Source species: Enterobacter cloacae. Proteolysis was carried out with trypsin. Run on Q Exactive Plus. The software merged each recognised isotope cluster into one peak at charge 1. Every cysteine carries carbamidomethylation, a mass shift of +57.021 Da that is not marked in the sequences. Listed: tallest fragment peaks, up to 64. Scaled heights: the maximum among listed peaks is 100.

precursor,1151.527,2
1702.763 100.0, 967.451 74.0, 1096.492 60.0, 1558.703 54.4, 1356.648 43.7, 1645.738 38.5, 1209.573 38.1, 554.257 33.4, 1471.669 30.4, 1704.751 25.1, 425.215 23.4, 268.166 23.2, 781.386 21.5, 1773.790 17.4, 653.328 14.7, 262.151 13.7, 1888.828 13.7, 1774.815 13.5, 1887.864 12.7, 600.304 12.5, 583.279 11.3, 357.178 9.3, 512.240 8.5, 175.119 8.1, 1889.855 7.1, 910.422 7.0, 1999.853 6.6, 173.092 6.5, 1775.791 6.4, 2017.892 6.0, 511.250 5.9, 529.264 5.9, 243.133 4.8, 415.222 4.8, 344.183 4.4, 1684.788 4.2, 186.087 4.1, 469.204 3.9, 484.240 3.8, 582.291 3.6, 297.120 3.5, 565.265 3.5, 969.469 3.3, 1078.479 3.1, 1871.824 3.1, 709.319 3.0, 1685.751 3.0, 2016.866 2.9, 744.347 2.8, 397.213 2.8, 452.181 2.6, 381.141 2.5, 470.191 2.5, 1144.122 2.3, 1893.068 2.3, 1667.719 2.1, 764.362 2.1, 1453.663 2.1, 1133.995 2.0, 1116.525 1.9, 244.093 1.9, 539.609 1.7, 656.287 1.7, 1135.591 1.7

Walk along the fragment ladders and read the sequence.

The precursor ion (m/z 1151.527, charge 2+) has a neutral mass of 2301.039 Da.

y ions, from the C-terminus, starting at water plus a proton (19.018):
y1 175.119: +156.101 = R
y2 262.151: +87.032 = S
y3 425.215: +163.064 = Y
y4 554.257: +129.042 = E
y5 653.328: +99.071 = V
y6 781.386: +128.058 = Q
y7 910.422: +129.036 = E
y8 967.451: +57.029 = G
y9 1096.492: +129.041 = E
y10 1209.573: +113.081 = L/I
y11 1356.648: +147.075 = F
y12 1471.669: +115.021 = D
y13 1558.703: +87.034 = S
y14 1645.738: +87.035 = S
y15 1702.763: +57.025 = G
y16 1773.790: +71.027 = A
y18 2016.866: +243.076 = possibly D + Q, or E + N (order not shown)
Step from the last y ion to MH+: 285.18 = a stretch that the mass alone does not identify

Take a proton (1.007) as the start and read the b series from the N-terminus:
b2 173.092: +172.085 = possibly A + T (order not shown)
b4 415.222: +242.130 = possibly E + L/I, or K + N (order not shown)
b5 529.264: +114.042 = N
b6 600.304: +71.040 = A
b8 744.347: +144.043 = possibly G + S (order not shown)

Given the precursor mass, the b ion at 173.092 and the y ion at 2016.866 break bonds that are 113.10 apart: L/I
Given the precursor mass, the b ion at 415.222 and the y ion at 2016.866 break bonds that are 129.03 apart: E

So far the sequence reads [172.085]LENAGSSDFLEGEQVEYSR, with masses in place of the unread parts. Leu and Ile weigh the same, so both are written L.

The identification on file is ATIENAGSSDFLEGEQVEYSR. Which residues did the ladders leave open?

172.085 = AT (calculated 172.085)
Calculated mass 2301.040 Da; observed 2301.039 Da.

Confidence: 99%
Annotated peaks: {"b2": 173.09, "y1": 175.12, "int NA": 186.09, "int IE": 243.13, "int EN": 244.09, "y2": 262.15, "b3-H2O": 268.17, "int TIE": 344.18, "int IEN": 357.18, "b4-H2O": 397.21, "b4": 415.22, "y3": 425.22, "b5-H2O": 511.25, "b5-NH3": 512.24, "b5": 529.26, "y4": 554.26, "b6-H2O": 582.29, "b6-NH3": 583.28, "b6": 600.30, "y5": 653.33, "b8": 744.35, "y6-NH3": 764.36, "y6": 781.39, "y7": 910.42, "y8": 967.45, "y9-H2O": 1078.48, "y9": 1096.49, "y10": 1209.57, "y11": 1356.65, "y12-H2O": 1453.66, "y12": 1471.67, "y13": 1558.70, "y14": 1645.74, "y15-NH3": 1685.75, "y15": 1702.76, "y16": 1773.79, "y17": 1887.86, "y18-NH3": 1999.85, "y18": 2016.87}